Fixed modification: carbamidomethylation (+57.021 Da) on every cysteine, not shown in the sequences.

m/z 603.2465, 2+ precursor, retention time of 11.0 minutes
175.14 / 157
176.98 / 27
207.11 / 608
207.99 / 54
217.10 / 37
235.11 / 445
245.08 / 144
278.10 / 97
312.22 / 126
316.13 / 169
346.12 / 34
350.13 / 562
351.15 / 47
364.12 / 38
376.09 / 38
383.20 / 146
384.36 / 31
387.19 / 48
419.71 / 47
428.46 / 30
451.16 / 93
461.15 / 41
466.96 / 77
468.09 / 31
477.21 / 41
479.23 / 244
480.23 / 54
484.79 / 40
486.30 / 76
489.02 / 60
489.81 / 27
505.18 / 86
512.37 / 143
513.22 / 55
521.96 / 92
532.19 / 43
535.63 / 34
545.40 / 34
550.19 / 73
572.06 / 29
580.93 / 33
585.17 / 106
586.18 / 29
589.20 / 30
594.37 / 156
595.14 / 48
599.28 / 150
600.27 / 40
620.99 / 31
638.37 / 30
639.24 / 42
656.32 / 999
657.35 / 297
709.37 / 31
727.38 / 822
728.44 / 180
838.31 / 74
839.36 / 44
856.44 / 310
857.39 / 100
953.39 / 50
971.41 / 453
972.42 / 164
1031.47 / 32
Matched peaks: y1 (175.14), a2 (207.11), b2-H2O (217.10), b2 (235.11), y2 (312.22), b3 (350.13), b3 isotope (351.15), y3 (383.20), y3 isotope (384.36), a4 (451.16), b4-H2O (461.15), b4 (479.23), b4 isotope (480.23), y9 2+ (486.30), y4 (512.37), y4 isotope (513.22), y10 2+ (521.96), b5-H2O (532.19), b5 (550.19), b6-H2O (589.20), precursor-H2O 2+ (594.37), y5 (599.28), y5 isotope (600.27), y6-H2O (638.37), y6-NH3 (639.24), y6 (656.32), y6 isotope (657.35), y7-H2O (709.37), y7 (727.38), y7 isotope (728.44), y8-H2O (838.31), y8 (856.44), y8 isotope (857.39), y9-H2O (953.39), y9 (971.41), y9 isotope (972.42), b10 (1031.47)
Peptide: M[+31.9898]ADEAGSEAHR
Assignment confidence: 0.90
Modifications: dioxidation on M1; Precursor mass error: +0.5 ppm; Share of listed intensity explained: 83%; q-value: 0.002; Measured neutral mass: 1204.478 Da; Residues whose order the peaks leave open: none

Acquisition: Plasma EVs isolated by size-exclusion chromatography, digested with PreOmics kit, analysed on EASY-nLC 1200 with Orbitrap Fusion Lumos, DDA, 90 min gradient. The sample: material: plasma extracellular vesicles. Digestion: trypsin. The instrument was Orbitrap Fusion Lumos, and the fragmentation method was HCD. Low-resolution MS/MS; allow 0.5 m/z on fragment masses.